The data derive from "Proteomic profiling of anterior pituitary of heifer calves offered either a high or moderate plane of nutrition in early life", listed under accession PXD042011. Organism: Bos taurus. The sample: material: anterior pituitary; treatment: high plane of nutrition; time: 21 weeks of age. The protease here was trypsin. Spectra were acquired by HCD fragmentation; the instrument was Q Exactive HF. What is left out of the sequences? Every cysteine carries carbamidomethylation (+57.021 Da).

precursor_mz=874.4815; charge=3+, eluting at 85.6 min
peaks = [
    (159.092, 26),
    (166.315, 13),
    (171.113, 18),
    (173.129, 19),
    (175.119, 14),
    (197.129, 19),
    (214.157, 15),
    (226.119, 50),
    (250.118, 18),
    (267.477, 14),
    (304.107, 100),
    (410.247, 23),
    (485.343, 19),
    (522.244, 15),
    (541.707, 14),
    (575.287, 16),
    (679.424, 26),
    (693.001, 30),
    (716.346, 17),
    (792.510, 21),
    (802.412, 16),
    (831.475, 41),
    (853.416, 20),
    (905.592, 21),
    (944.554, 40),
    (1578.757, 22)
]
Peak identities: 485.343 y4; 679.424 b6; 792.510 b7; 831.475 y8; 905.592 b8; 944.554 y9
Candidate: RPNVVLLLADDQDEVLGGMTPLKK
Probability: 0.90
Also possible: none
Formula: C115H197N31O36S; Calculated mass: 2620.4258 Da; Precursor mass error: -1.2 ppm; Share of listed intensity explained: 26%; Backbone bonds with an ion: 6 of 23; Neutral mass: 2620.423 Da